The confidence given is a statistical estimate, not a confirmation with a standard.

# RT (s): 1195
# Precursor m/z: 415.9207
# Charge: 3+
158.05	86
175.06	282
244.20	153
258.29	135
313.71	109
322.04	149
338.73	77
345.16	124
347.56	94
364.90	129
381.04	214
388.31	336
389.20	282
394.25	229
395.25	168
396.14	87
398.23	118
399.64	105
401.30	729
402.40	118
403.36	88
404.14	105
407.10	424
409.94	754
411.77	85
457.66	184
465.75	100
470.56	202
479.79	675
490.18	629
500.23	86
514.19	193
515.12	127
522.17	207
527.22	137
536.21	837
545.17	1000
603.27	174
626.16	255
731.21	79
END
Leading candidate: [+229.1629]-REQITTLR [0.99]
Modified residues: a TMT 6/10/11-plex tag on the N-terminus
Molecular formula: C50[13C]4H97N16[15N]O16
Calculated mass: 1244.7404 Da
Precursor mass error: -0.1 ppm
Share of listed intensity explained: 41%
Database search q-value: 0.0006
Protein's organism: Mus musculus
Neutral mass: 1244.740 Da
Order not shown by the fragments: R1-E2
Ions assigned: 175.06 -> y1; 258.29 -> b2++; 322.04 -> b3++; 389.20 -> y3; 409.94 -> precursor-H2O+++; 479.79 -> b6++; 490.18 -> y4; 527.22 -> b7-H2O++; 536.21 -> b7++; 603.27 -> y5; 731.21 -> y6

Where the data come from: Origin (species): Mus musculus. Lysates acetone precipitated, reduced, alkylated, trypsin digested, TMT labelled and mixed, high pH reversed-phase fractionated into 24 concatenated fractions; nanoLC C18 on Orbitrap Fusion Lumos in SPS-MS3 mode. Enzyme: trypsin. Note that fragmentation was by CID. MS2 resolution: low (0.5 m/z tolerance).